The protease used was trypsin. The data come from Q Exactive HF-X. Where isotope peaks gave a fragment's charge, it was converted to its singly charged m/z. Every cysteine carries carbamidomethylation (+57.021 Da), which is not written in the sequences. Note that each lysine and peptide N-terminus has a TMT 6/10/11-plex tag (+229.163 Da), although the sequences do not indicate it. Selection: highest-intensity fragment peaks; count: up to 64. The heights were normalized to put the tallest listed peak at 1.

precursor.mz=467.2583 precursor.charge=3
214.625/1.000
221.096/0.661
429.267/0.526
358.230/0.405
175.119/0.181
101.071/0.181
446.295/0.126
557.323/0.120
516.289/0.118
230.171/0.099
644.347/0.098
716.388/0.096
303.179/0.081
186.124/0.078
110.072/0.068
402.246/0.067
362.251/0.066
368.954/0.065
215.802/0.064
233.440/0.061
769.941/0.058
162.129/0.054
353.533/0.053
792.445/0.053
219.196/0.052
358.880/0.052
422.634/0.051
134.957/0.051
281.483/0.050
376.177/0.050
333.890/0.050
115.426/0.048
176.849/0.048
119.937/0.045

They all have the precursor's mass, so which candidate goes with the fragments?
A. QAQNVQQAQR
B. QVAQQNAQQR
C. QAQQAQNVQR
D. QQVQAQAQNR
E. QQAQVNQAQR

C, which is QAQQAQNVQR. b and y ion matches: 5 for A, 3 for B, 8 for C, 2 for D and 4 for E.

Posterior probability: 99%
Peak identities:
175.119  y1
303.179  y2
402.246  y3
516.289  y4
644.347  y5
358.230  b1
429.267  b2
557.323  b3
101.071  imm. Q
230.171  whole tag